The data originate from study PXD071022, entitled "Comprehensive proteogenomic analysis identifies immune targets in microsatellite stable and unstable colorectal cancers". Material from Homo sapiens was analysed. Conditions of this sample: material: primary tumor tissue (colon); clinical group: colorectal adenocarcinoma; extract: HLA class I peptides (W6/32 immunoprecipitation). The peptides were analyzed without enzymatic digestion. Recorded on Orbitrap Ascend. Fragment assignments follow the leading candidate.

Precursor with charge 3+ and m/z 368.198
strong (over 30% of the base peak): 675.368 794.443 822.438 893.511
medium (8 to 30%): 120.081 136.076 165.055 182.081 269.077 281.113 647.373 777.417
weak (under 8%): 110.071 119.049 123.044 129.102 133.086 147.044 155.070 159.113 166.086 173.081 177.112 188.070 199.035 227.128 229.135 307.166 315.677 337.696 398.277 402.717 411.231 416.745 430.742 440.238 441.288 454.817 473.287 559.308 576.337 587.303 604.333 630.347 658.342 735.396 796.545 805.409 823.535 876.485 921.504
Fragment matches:
794.443	a7
822.438	b7
893.511	a8
675.368	b6
136.076	immonium Y
647.373	a6
182.081	y1
120.081	immonium F
921.504	b8
658.342	b6-NH3
805.409	b7-NH3
604.333	b5
587.303	b5-NH3
576.337	a5
440.238	b4-NH3
229.135	b4(2+)
402.717	b7-H2O(2+)
Potential peptides:
- RSRGFAFVY: 0.99
Modifications: none | Formula: C52H75N15O12 | Calculated mass: 1101.5720 Da | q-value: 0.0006 | Order taken from the database: R1-G4